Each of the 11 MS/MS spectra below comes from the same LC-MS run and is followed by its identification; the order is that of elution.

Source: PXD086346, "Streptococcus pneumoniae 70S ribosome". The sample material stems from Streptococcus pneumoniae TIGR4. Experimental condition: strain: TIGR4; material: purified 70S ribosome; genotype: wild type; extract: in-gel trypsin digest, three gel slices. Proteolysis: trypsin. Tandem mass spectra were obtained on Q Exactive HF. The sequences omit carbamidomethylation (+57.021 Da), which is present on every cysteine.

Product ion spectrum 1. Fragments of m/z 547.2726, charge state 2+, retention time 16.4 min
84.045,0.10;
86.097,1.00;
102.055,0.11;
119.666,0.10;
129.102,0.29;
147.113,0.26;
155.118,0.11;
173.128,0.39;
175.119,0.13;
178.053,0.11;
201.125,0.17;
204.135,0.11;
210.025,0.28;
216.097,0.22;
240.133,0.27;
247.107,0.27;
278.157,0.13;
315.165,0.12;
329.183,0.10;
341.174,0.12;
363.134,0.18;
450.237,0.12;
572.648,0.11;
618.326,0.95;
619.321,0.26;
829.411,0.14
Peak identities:
- y1 +K, 147.113
- y2 +M, 278.157
- y4 +TA, 450.237
- y6 +PA, 618.326
- b2 +LS, 201.125
- b4 +GA, 329.183
- y1-18, 129.102
- b3-18, 240.133
- a2, 173.128
- internal SGA, 216.097
- internal SGAM[+15.9949], 363.134
- imm(L/I), 86.097
Suggested sequence: LSGAM[+15.9949]PATAMK (99%)
Formula: C45H80N12O15S2 | Protein: Cell wall surface anchor family protein (SP_0463, A0A0H2UNM7) | Observed mass: 1092.531 Da

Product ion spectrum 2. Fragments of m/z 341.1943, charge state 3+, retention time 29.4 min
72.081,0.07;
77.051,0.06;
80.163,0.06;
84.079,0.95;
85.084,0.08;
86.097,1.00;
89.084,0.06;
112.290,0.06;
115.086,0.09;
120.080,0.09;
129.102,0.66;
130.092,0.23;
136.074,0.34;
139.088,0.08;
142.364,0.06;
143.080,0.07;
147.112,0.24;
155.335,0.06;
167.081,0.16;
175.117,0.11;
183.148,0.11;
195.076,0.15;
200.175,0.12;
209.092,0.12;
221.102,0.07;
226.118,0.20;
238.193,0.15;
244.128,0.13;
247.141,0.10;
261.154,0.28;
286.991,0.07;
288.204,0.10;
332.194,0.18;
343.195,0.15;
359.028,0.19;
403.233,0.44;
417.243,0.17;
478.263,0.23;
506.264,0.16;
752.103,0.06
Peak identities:
- y1 +K, 147.112
- y2 +N, 261.154
- y3 +A, 332.194
- y4 +A, 403.233
- b3 +KVD, 343.195
- b4 +Y, 506.264
- y1-18, 129.102
- y2-17, 244.128
- a2, 200.175
- a4, 478.263
- internal AA-28, 115.086
- internal AA, 143.080
- imm(V), 72.081
- imm(L/I), 86.097
- imm(Y), 136.074
Suggested sequence: KVDYIAANK (99%)
Formula: C46H76N12O14 | Protein: Small ribosomal subunit protein bS18 (rpsR, P66472) | Observed mass: 1020.561 Da

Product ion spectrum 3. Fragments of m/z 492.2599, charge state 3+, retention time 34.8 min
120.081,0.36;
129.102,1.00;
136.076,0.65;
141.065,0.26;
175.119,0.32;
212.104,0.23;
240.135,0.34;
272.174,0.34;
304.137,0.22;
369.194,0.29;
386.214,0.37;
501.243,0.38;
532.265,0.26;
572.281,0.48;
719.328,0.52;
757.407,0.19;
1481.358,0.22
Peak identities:
- y1 +R, 175.119
- y2 +P, 272.174
- y3 +N, 386.214
- y4 +D, 501.243
- y5 +A, 572.281
- y3-17, 369.194
- b2-17, 240.135
- b2-18(2+), 120.081
- internal NP, 212.104
Suggested sequence: KQIEKEFADNPR (90%)
Formula: C64H103N19O21 | Protein: UPF0154 protein SP_1882 (SP_1882, P67293) | Observed mass: 1473.758 Da

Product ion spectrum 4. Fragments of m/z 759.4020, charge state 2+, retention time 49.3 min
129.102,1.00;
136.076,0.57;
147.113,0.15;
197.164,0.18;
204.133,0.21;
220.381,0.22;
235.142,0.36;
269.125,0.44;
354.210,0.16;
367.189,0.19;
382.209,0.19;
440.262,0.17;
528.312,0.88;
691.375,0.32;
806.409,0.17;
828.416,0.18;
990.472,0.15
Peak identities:
- y1 +K, 147.113
- y5, 528.312
- y6 +Y, 691.375
- y7 +D, 806.409
- b8, 990.472
- y1-18, 129.102
- internal PGN, 269.125
- internal PGNI, 382.209
- imm(Y), 136.076
Suggested sequence: KIENNLDYPGNIK (90%)
Formula: C67H108N18O22 | Protein: Ribonuclease Y (rny, P67282) | Observed mass: 1516.789 Da

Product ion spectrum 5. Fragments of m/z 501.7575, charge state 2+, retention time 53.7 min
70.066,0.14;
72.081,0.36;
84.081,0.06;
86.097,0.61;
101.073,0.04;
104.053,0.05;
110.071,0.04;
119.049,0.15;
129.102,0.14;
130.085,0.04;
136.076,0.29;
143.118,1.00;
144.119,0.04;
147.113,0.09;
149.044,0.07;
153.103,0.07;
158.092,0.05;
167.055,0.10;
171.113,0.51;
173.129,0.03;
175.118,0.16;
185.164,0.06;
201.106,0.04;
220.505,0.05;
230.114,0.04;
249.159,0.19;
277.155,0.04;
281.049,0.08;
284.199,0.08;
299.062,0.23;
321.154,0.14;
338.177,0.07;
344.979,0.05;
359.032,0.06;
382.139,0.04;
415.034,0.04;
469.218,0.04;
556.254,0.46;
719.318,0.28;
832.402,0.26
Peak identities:
- y1 +R, 175.118
- y2 +Y, 338.177
- y3 +M, 469.218
- y4 +S, 556.254
- y5 +Y, 719.318
- y6 +L, 832.402
- b2 +AV, 171.113
- b3 +L, 284.199
- y1-17, 158.092
- y2-17, 321.154
- b2-18, 153.103
- a2, 143.118
- internal LY-28, 249.159
- internal LY, 277.155
- internal YSM, 382.139
- imm(V), 72.081
- imm(L/I), 86.097
- imm(M), 104.053
- imm(Y), 136.076
Suggested sequence: AVLYSMYR (99%)
Formula: C46H71N11O12S | Protein: Penicillin-binding protein 1B (pbp1B, A0A0H2URX1) | Observed mass: 1001.500 Da

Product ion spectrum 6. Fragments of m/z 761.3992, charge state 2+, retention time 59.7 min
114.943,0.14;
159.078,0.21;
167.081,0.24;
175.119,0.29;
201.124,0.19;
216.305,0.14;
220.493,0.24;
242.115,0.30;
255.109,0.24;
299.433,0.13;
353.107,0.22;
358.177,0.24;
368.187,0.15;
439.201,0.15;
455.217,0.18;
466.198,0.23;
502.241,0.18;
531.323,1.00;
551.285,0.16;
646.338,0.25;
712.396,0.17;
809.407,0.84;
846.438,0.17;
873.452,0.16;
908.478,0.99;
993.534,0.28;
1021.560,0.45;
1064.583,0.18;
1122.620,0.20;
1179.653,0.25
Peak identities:
- y1 +R, 175.119
- y5, 531.323
- y7 +YD, 809.407
- y8 +V, 908.478
- y9 +I, 1021.560
- y10 +T, 1122.620
- y11 +G, 1179.653
- a2, 201.124
Suggested sequence: LDNGTIVYDGSLVR (99%)
Formula: C66H108N18O23 | Protein: MORN repeat protein (SP_2027, A0A0H2URX0) | Observed mass: 1520.784 Da

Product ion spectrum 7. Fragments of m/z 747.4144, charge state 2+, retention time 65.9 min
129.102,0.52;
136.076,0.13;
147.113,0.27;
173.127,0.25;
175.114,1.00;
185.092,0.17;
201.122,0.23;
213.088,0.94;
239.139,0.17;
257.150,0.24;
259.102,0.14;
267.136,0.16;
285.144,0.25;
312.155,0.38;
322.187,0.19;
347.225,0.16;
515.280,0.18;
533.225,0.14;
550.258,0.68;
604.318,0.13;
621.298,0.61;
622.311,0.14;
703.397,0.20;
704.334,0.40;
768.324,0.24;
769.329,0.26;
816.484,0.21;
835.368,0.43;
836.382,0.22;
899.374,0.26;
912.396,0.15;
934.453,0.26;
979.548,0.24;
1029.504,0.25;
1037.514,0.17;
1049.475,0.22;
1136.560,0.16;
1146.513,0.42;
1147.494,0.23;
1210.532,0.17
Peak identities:
- y1 +K, 147.113
- y3 +SI, 347.225
- y6 +VQE, 703.397
- y7 +L, 816.484
- y8 +Y, 979.548
- b5, 515.280
- y1-18, 129.102
- imm(Y), 136.076
Suggested sequence: KSDALYLVQESIK (90%)
Formula: C67H112N16O22 | Protein: Oligopeptide-binding protein AliA (aliA, P35592) | Observed mass: 1492.814 Da

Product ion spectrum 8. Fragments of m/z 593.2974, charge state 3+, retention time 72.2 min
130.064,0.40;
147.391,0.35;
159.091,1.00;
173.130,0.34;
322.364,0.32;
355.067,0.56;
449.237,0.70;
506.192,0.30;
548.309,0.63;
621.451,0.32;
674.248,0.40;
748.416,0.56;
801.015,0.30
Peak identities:
- y5, 449.237
- y6 +V, 548.309
- y8 +SL, 748.416
- b4, 506.192
- imm(W), 159.091
Suggested sequence: FENDPAIGWSLVGSGTK (90%)
Formula: C80H120N20O26 | Protein: Oligopeptide transport system permease protein AmiC (amiC, P0A4M7) | Observed mass: 1776.870 Da

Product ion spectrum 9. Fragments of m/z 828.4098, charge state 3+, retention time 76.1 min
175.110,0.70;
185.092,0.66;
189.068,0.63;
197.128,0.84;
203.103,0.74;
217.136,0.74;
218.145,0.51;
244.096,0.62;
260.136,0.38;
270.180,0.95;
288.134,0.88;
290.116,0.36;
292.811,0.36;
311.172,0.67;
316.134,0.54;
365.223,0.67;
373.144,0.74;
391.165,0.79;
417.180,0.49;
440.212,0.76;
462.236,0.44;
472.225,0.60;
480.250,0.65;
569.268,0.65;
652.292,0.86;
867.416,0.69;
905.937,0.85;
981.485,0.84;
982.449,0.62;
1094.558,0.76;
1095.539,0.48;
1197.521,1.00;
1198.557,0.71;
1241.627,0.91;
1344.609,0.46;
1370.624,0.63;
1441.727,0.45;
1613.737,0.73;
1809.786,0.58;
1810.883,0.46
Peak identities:
- y3 +FAK, 365.223
- y4 +D, 480.250
- y6 +GD, 652.292
- y8 +SK, 867.416
- y10 +LN, 1094.558
- y11 +F, 1241.627
- y14 +NEE, 1613.737
- b2 +TT, 203.103
- b4 +MG, 391.165
- y4-18, 462.236
- b2-18, 185.092
- b3-18, 316.134
- b5-18, 472.225
- b11-18, 1095.539
- a2, 175.110
- internal GVL, 270.180
- internal TMG, 290.116
- internal PVN, 311.172
- internal PVNE, 440.212
Suggested sequence: TTMGVLAPVNEEFLNSKGDDFAK (90%)
Formula: C109H171N27O37S | Protein: Oligopeptide-binding protein AliA (aliA, P35592) | Observed mass: 2482.208 Da

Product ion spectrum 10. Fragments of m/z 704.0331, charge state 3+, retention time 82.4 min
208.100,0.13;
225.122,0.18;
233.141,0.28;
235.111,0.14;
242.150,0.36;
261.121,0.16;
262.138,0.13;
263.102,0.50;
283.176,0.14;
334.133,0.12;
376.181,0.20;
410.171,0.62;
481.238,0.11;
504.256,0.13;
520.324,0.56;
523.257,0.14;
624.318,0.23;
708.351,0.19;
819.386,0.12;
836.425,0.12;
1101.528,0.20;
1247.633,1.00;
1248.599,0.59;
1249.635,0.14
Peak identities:
- y2 +DK, 262.138
- y6, 708.351
- y7 +Q, 836.425
- y11, 1247.633
- y11(2+), 624.318
- b2 +IQ, 242.150
- y7-17, 819.386
- b2-17, 225.122
- internal PGK, 283.176
- internal FDF, 410.171
- internal FDFI, 523.257
Suggested sequence: IQFDFIVPGKEQGFLEDK (90%)
Formula: C99H148N22O29 | Protein: Capsular polysaccharide biosynthesis protein Cps4H (cps4H, A0A0H2UNF4) | Observed mass: 2109.077 Da

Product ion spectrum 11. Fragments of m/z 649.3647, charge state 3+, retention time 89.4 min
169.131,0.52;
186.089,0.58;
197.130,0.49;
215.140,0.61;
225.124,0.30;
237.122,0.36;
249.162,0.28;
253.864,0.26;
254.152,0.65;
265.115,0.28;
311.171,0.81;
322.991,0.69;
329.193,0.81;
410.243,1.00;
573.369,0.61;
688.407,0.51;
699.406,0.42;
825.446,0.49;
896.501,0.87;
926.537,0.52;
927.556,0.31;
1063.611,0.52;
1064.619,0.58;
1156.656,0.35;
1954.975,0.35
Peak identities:
- y5, 573.369
- y6 +D, 688.407
- y7 +H, 825.446
- y8 +A, 896.501
- y10 +FI, 1156.656
- b2-18, 225.124
- a2, 215.140
Suggested sequence: ELGLTYLFIAHDLSVVR (90%)
Formula: C91H144N22O25 | Protein: Oligopeptide transport ATP-binding protein AmiF (amiF, P18766) | Observed mass: 1945.072 Da